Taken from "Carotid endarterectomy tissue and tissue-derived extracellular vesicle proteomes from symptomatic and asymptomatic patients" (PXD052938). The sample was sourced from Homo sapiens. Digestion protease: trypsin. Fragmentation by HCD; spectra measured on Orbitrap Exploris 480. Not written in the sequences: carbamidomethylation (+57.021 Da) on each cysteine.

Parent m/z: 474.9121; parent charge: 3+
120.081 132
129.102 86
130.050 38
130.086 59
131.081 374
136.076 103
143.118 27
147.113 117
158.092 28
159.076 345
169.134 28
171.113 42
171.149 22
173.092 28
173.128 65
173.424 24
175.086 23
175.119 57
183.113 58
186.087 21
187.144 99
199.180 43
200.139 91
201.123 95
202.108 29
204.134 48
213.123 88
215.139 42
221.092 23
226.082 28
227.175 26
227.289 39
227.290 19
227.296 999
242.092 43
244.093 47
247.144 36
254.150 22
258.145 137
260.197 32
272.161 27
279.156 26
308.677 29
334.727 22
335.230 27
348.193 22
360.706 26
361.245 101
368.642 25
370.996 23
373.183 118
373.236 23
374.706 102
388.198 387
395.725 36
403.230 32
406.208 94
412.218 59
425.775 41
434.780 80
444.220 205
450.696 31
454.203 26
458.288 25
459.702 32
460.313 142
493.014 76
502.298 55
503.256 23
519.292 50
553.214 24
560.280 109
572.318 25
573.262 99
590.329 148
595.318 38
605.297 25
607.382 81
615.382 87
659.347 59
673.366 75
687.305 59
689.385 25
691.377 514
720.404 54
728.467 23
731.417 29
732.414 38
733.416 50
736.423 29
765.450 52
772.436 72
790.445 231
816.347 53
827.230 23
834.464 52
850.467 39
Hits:
* RTN[Deamidated]AENEFVTIK (90%)
Modifications: deamidation on N3
Formula: C61H99N17O22
Monoisotopic mass: 1421.7151 Da
Precursor mass error: -0.4 ppm
Explained intensity: 17%
Bond coverage: 9 of 11
Protein match: Keratin, type II cytoskeletal 1 (KRT1, P04264)
Organism: Homo sapiens
Order taken from the database: R1-N3
Fragment annotation: 444.220 = b4, 460.313 = y4, 120.081 = imm(F), 373.183 = b3, 147.113 = y1, 361.245 = y3, 573.262 = b5, 129.102 = y1-H2O, 607.382 = y5, 130.086 = y1-NH3, 687.305 = b6, 816.347 = b7, 850.467 = y7, 260.197 = y2, 736.423 = y6